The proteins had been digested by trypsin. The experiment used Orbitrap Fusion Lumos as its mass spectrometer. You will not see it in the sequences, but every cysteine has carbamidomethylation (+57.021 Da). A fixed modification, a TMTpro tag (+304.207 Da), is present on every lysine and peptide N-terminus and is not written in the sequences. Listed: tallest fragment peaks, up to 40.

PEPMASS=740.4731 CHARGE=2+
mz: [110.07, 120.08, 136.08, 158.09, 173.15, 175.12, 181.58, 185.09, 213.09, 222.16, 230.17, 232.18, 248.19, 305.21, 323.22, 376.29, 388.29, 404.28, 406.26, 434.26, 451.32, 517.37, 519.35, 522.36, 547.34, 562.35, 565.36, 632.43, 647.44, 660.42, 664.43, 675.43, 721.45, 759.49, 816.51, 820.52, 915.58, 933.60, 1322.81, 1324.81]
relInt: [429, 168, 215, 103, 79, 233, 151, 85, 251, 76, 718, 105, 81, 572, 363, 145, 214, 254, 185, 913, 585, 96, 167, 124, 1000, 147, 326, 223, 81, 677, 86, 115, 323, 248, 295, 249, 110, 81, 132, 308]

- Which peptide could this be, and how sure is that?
  Q(deam)LIVGVNK (very high)

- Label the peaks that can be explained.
  451.32 = y1+; 565.36 = y2+; 664.43 = y3+; 721.45 = y4+; 820.52 = y5+; 933.60 = y6+; 434.26 = b1+; 547.34 = b2+; 660.42 = b3+; 759.49 = b4+; 816.51 = b5+; 915.58 = b6+; 406.26 = a1+; 519.35 = a2+; 632.43 = a3+; 305.21 = cleaved tag

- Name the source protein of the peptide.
  Elongation factor 1-alpha 1 (Eef1a1, P10126), residues 147 to 154 (not unique: other genes encoding it, 2).

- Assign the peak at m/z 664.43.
  m/z 664.43 is assigned as y3+, that is, the last 3 residues (VNK), charge 1+.

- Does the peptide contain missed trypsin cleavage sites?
  Count: 0.

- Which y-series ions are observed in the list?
  y1, y2, y3, y4, y5 and y6.